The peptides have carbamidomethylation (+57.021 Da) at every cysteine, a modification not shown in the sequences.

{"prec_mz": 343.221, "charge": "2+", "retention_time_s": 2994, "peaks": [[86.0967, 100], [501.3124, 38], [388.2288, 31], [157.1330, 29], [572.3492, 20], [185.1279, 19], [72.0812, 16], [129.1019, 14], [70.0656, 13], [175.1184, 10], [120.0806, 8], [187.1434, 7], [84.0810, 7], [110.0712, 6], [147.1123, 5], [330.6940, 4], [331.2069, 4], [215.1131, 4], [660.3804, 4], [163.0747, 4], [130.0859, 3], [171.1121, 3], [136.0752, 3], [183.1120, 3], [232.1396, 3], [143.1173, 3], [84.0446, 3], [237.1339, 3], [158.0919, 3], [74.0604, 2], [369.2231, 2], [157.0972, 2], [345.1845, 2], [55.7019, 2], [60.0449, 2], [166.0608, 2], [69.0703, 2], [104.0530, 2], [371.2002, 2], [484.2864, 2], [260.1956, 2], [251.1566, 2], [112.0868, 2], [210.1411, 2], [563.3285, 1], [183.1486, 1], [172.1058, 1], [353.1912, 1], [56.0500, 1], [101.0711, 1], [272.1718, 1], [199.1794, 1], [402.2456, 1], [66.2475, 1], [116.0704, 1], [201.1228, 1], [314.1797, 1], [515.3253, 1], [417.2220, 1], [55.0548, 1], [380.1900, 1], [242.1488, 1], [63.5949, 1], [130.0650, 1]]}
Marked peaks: [(175.12, "y1 +R"), (232.14, "y2 +G"), (331.21, "y3 +V"), (388.23, "y4 +G"), (501.31, "y5 +L"), (251.16, "y5++"), (572.35, "y6 +A"), (185.13, "b2 +LA"), (158.09, "y1-NH3"), (215.11, "y2-NH3"), (314.18, "y3-NH3"), (371.20, "y4-NH3"), (484.29, "y5-NH3"), (157.13, "a2"), (129.10, "internal GV-CO"), (143.12, "internal LG-CO"), (157.10, "internal GV"), (171.11, "internal LG"), (242.15, "internal ALG"), (72.08, "imm V"), (86.10, "imm L/I"), (112.09, "imm R-NH3")]
Matches: {"LALGVGR": "very strong"}
Modifications: none
Backbone bonds with an ion: 6 of 6
Measured neutral mass: 684.427 Da

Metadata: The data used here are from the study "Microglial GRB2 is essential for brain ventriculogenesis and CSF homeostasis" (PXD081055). Taxon: Mus musculus. Whole brain lysed in RIPA, reduced, alkylated, chloroform/methanol precipitated, LysC/trypsin digested, C18 desalted; nanoLC (nanoACQUITY C18, 180 min gradient) on Q Exactive Plus, data-dependent top-20 HCD, label-free quantification. Conditions of this sample: material: whole brain; genotype: wild type (Grb2 fl/fl control). Digestion: trypsin. The peptide ions were fragmented by HCD; the mass spectrometer was Q Exactive Plus.